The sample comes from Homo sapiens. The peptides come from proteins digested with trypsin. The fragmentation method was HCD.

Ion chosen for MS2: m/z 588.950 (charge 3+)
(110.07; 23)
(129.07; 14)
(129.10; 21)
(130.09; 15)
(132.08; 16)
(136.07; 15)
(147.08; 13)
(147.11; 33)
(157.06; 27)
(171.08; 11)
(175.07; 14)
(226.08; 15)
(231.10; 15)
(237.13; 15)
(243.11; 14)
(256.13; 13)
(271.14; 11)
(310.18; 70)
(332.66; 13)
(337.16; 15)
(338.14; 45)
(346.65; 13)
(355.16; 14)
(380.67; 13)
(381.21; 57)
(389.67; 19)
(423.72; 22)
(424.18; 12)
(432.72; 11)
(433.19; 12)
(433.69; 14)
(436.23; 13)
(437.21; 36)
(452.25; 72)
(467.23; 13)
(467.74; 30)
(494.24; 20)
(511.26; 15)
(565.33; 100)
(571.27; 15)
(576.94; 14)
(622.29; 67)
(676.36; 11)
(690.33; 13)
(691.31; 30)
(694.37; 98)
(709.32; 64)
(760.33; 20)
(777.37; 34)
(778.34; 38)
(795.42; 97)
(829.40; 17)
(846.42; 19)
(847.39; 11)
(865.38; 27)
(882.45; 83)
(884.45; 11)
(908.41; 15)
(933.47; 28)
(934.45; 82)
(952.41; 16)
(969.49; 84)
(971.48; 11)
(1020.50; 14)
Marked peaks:
147.11	y1+
310.18	y2+
381.21	y3+
452.25	y4+
565.33	y5+
694.37	y6+
795.42	y7+
882.45	y8+
969.49	y9+
338.14	b3+
437.21	b4+
494.24	b5+
622.29	b6+
709.32	b7+
355.16	b7++
129.10	y1-H2O+
130.09	y1-NH3+
147.08	y2-NH3++
676.36	y6-H2O+
432.72	y8-H2O++
691.31	b7-H2O+
346.65	b7-NH3++
778.34	b8-H2O+
389.67	b8-H2O++
865.38	b9-H2O+
433.19	b9-H2O++
952.41	b10-H2O+
157.06	internal SS-H2O
175.07	internal SS
231.10	internal TE
237.13	internal HV
110.07	immonium H
136.07	immonium Y
Candidate peptides: {"AQ[Deamidated]HVGQSSSSTELAAYK": 0.95}
PTMs: deamidation on Q2
Molecular formula: C74H117N21O29